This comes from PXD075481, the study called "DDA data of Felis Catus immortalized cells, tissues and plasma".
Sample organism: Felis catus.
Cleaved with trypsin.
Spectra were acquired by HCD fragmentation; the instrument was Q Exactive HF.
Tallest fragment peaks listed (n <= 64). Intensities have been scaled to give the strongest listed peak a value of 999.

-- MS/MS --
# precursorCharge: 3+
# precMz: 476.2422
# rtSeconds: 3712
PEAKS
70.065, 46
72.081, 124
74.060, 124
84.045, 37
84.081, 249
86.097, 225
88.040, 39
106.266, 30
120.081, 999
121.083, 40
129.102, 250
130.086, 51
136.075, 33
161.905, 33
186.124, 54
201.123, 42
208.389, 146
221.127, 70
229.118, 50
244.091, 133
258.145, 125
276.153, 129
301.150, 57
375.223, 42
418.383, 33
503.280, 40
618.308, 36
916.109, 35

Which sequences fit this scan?
1. GKDIFTFDGAVEK (0.99)

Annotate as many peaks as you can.
immonium F = 120.081 | y1-H2O = 129.102 | immonium K-NH3 = 84.081 | immonium L/I = 86.097 | internal-DGA = 244.091 | y2 = 276.153 | y2-H2O = 258.145 | y1++ = 74.060 | immonium V = 72.081 | b3 = 301.150 | b2 = 186.124 | y1-NH3 = 130.086 | internal-DI = 229.118 | y3 = 375.223 | internal-DI-CO = 201.123 | y5 = 503.280 | immonium F M+1 = 121.083 | immonium D = 88.040 | immonium E-H2O = 84.045 | y6 = 618.308

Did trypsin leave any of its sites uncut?
Yes, 1; the enzyme did not cut after K2.

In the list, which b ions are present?
b2 and b3.

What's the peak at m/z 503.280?
Ion: y5. m/z: 503.280. Corresponds to the last 5 residues (GAVEK), charge 1+.

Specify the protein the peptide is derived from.
Leukocyte surface antigen CD47 (CD47, A0ABI7XAG4), residues 62 to 74.